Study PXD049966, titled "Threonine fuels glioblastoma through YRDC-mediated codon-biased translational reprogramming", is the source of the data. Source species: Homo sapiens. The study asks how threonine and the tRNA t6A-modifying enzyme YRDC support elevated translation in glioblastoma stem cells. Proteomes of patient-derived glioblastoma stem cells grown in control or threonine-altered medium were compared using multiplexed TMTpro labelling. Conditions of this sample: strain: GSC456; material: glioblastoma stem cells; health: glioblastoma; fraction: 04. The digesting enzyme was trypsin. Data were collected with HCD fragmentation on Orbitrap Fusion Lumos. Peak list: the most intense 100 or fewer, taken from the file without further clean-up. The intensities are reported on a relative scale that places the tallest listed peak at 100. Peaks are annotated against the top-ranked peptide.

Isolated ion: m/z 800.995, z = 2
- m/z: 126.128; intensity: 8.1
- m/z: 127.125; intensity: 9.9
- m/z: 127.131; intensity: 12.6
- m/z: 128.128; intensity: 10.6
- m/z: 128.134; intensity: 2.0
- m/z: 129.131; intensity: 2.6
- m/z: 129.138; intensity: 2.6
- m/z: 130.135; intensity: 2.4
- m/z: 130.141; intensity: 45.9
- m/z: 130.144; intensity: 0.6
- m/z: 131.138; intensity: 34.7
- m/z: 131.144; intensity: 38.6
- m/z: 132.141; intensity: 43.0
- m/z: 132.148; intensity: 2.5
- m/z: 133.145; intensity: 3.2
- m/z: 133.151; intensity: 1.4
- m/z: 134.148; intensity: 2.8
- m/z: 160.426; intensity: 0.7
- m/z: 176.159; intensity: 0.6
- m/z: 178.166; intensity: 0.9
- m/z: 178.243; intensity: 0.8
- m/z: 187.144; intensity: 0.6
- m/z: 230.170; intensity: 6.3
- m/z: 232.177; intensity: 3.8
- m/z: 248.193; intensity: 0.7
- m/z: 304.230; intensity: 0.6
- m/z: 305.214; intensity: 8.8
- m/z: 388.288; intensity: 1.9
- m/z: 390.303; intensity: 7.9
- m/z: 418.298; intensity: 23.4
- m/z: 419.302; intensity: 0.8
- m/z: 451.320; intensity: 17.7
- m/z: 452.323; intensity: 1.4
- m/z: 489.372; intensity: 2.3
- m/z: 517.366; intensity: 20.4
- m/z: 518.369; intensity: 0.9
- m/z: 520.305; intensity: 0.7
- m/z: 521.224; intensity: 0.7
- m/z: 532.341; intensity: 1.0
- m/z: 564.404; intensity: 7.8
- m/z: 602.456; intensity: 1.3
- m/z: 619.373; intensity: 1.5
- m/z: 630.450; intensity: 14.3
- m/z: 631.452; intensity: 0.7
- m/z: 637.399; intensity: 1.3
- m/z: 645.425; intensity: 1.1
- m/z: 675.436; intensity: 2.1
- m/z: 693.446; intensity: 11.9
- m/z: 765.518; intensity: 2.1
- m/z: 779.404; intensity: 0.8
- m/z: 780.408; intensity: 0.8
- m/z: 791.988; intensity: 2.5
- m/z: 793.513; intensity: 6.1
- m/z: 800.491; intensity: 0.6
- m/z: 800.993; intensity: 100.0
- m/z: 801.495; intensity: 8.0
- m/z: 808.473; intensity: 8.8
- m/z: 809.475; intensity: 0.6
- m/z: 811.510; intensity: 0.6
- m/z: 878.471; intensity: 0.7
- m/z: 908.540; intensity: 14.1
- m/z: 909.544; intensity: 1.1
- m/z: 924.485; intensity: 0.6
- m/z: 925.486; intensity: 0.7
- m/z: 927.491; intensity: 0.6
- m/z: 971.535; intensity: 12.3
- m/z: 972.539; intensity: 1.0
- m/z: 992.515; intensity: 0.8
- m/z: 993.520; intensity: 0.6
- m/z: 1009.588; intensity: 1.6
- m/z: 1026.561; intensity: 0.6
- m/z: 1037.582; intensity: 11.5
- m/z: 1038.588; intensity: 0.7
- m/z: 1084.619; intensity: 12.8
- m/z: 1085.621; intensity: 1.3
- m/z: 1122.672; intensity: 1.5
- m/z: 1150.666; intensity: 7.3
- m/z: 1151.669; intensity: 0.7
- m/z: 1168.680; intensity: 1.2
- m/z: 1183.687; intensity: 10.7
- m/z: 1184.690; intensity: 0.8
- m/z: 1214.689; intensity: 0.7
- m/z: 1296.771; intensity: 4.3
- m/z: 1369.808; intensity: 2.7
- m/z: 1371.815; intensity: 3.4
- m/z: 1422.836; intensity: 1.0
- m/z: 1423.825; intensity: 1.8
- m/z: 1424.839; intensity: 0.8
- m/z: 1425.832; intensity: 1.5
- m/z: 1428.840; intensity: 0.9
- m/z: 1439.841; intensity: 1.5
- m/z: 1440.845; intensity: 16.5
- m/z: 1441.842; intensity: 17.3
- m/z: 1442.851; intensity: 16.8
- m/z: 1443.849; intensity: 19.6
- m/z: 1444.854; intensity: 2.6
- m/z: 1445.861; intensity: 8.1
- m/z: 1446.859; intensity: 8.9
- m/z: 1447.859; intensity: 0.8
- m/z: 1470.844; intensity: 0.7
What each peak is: 451.32 -> y(1)+, 564.40 -> y(2)+, 693.45 -> y(3)+, 808.47 -> y(4)+, 971.54 -> y(5)+, 1084.62 -> y(6)+, 1183.69 -> y(7)+, 418.30 -> b(1)+, 517.37 -> b(2)+, 630.45 -> b(3)+, 793.51 -> b(4)+, 908.54 -> b(5)+, 1037.58 -> b(6)+, 1150.67 -> b(7)+, 675.44 -> y(3)-H2O+, 390.30 -> a(1)+, 489.37 -> a(2)+, 602.46 -> a(3)+, 765.52 -> a(4)+, 1009.59 -> a(6)+, 1122.67 -> a(7)+, 791.99 -> p-H2O++, 800.99 -> p++, 521.22 -> internal LYDE, 305.21 -> tag ion, 126.13 -> tag reporter, 127.13 -> tag reporter, 127.13 -> tag reporter, 128.13 -> tag reporter, 128.13 -> tag reporter, 129.13 -> tag reporter, 129.14 -> tag reporter, 130.14 -> tag reporter, 130.14 -> tag reporter, 130.14 -> tag reporter, 131.14 -> tag reporter, 131.14 -> tag reporter, 132.14 -> tag reporter, 132.15 -> tag reporter, 133.15 -> tag reporter, 133.15 -> tag reporter, 134.15 -> tag reporter, 419.30 -> b(1)+ iso1, 452.32 -> y(1)+ iso1, 518.37 -> b(2)+ iso1, 631.45 -> b(3)+ iso1, 801.50 -> p++ iso1, 809.48 -> y(4)+ iso1, 909.54 -> b(5)+ iso1, 972.54 -> y(5)+ iso1, 1038.59 -> b(6)+ iso1, 1085.62 -> y(6)+ iso1, 1151.67 -> b(7)+ iso1, 1184.69 -> y(7)+ iso1
Proposed peptide: (tmtpro)-LVLYDEIK(tmtpro)
Certainty: weak
Other contenders: (tmtpro)-LVLYDELK(tmtpro), weak
I/L variants: identical fragment masses.
Precursor neutral mass: 1599.975 Da